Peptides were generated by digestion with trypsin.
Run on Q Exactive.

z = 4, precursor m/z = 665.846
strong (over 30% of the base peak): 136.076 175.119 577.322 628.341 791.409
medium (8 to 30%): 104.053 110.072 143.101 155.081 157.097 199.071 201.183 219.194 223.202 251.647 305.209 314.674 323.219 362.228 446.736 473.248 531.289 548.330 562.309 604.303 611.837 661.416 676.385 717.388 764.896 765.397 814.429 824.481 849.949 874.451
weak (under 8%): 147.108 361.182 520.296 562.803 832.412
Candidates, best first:
1) K(itraq8)DLYANNVLSGGTTMYPGIADR, probability 75%
2) (itraq8)-KDLYANNVLSGGTTMYPGIADR, probability 15%
Neutral mass: 2659.355 Da
Explained peaks, taking the likeliest candidate: M immonium = 104.053; Y immonium = 136.076; internal PG = 155.081; y1 = 175.119; y6²⁺ = 314.674; y3 = 361.182; y5 = 531.289; b2 = 548.330; b7²⁺ = 562.309; b8²⁺ = 611.837; y6 = 628.341; b3 = 661.416; y7 = 791.409; b4 = 824.481